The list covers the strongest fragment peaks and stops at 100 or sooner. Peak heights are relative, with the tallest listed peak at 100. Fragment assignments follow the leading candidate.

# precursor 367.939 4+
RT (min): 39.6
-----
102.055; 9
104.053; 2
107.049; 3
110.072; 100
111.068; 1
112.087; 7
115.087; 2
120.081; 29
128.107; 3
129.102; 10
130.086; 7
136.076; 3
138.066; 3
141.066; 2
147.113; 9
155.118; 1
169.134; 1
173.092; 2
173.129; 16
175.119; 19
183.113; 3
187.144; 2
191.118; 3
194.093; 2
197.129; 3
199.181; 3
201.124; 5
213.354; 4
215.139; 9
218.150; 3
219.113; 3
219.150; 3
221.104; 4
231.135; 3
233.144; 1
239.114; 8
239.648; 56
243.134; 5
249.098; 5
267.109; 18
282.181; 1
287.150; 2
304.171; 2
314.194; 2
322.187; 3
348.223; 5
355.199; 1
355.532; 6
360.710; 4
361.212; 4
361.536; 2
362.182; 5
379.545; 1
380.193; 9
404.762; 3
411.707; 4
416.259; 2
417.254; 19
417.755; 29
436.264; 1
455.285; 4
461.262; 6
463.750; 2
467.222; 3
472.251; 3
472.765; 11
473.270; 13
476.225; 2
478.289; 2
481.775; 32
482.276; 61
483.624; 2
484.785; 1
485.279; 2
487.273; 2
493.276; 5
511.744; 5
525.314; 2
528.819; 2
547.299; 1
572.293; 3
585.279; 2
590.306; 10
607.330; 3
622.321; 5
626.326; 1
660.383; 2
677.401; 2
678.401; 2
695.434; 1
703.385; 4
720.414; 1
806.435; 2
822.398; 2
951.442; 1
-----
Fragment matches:
mz,ion
147.113,y1
218.150,y2
525.314,y5
822.398,y8
411.707,y8++
951.442,y9
476.225,y9++
511.744,y10++
585.279,y11++
201.124,b2
129.102,y1-H2O
130.086,y1-NH3
467.222,y9-H2O++
183.113,b2-H2O
282.181,b3-H2O
173.129,a2
322.187,internal-HLA
102.055,immonium E
110.072,immonium H
120.081,immonium F
What it could be:
#1 VTVFAEGCHGHLAK - 99%
PTMs: none
Molecular formula: C65H101N19O18S
Theoretical neutral mass: 1467.7293 Da
Explained intensity: 32%
Bond coverage: 8 of 13
Species: Mus musculus
Stretches of unproven order: V1-T2, G7-H9, G10-L12

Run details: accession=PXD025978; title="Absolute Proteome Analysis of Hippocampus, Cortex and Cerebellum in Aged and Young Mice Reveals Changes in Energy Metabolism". Sampled organism(s): Mus musculus. Sample conditions: strain: C57BL/10J; extract: SDS lysate, MED FASP LysC and trypsin digest. Proteolytic enzyme: trypsin. Fragmentation by HCD; spectra measured on Q Exactive HF.